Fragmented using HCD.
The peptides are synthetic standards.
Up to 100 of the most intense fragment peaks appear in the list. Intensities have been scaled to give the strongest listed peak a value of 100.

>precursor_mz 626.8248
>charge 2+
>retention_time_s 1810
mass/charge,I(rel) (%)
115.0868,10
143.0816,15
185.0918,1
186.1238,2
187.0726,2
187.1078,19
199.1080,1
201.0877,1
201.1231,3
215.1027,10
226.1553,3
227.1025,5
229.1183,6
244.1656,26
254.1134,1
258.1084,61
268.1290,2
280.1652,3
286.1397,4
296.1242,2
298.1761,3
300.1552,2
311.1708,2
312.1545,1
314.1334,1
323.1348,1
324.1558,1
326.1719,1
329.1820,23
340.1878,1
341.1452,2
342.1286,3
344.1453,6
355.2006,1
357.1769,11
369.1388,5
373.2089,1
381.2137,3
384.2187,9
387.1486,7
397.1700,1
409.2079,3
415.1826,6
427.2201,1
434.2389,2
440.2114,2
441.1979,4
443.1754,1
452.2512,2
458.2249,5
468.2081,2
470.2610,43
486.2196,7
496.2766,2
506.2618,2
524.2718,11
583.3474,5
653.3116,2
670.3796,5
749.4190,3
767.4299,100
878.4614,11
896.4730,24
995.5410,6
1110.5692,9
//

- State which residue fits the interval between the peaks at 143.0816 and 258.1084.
  That is a gap of 115.0268, so it matches aspartate (D) (residue mass 115.0269).

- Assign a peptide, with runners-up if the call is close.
  AADVEPSLPEPK, 0.99

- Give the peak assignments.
  115.0868: a2+, 143.0816: b2+, 185.0918: PS internal, 187.0726: AD internal, 187.1078: DV-CO internal, 199.1080: EP-CO internal, 201.1231: SL internal, 215.1027: DV internal, 226.1553: y2-H2O+, 227.1025: EP internal, 229.1183: VE internal, 244.1656: y2+, 258.1084: b3+, 280.1652: PSL-H2O internal, 286.1397: ADV internal, 296.1242: EPS-H2O internal, 298.1761: PSL internal, 314.1334: EPS internal, 324.1558: PEP internal, 326.1719: VEP internal, 329.1820: a4+, 340.1878: LPE internal, 344.1453: DVE internal, 355.2006: y3-H2O+, 357.1769: b4+, 373.2089: y3+, 384.2187: y7++, 415.1826: ADVE internal, 427.2201: EPSL internal, 441.1979: DVEP internal, 452.2512: y4-H2O+, 458.2249: a5+, 468.2081: b5-H2O+, 470.2610: y4+, 486.2196: b5+, 524.2718: PSLPE internal, 583.3474: y5+, 670.3796: y6+, 749.4190: y7-H2O+, 767.4299: y7+, 878.4614: y8-H2O+, 896.4730: y8+, 995.5410: y9+, 1110.5692: y10+